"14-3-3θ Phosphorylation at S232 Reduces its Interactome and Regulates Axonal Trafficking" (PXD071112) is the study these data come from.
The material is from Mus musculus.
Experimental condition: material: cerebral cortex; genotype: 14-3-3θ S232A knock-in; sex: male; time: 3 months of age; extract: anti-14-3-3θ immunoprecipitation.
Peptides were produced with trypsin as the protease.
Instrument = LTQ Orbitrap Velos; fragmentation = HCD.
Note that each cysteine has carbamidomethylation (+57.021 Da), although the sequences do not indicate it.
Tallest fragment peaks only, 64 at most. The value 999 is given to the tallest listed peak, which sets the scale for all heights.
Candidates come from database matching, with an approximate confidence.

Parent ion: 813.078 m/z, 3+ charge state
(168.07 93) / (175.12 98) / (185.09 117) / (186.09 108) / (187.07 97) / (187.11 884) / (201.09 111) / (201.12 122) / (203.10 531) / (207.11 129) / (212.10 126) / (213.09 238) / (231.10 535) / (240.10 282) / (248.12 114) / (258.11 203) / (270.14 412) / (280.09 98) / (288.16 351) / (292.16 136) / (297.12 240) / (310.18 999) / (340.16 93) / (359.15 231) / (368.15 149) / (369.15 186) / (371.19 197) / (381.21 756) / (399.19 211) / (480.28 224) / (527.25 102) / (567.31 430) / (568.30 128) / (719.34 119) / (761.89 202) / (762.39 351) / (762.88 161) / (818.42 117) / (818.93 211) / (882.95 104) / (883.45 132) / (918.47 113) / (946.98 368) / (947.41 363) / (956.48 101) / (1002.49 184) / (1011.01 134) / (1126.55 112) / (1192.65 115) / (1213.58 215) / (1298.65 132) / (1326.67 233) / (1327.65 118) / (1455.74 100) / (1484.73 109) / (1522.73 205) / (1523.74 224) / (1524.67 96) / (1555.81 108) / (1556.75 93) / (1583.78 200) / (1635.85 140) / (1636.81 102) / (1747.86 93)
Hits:
* SVTEQGAELSNEERNLLSVAYK 99%
Mods: none
Chemical formula: C103H169N29O39
Matched intensity: 62%
Backbone bonds with an ion: 14 of 21
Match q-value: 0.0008
Observed mass: 2436.212 Da
Stretches of unproven order: S1-V2, N11-E12, E13-L17, Y21-K22
What each peak is: 310.18 is y2, 187.11 is b2, 381.21 is y3, 231.10 is internal TE, 203.10 is internal TE-CO, 567.31 is y5, 270.14 is b3-H2O, 946.98 is y17²⁺, 288.16 is b3, 762.39 is y13²⁺ M+1, 213.09 is internal TE-H2O, 359.15 is internal TEQ, 480.28 is y4, 399.19 is b4-H2O, 761.89 is y13²⁺, 371.19 is internal GAEL, 1002.49 is b10, 1635.85 is y14, 292.16 is y2-H2O, 1011.01 is y18²⁺, 883.45 is y15²⁺ M+1, 201.12 is internal VT, 818.42 is y14²⁺, 1192.65 is y10, 918.47 is y16²⁺, 201.09 is internal AE, 882.95 is y15²⁺, 527.25 is b5-H2O, 1747.86 is y15-NH3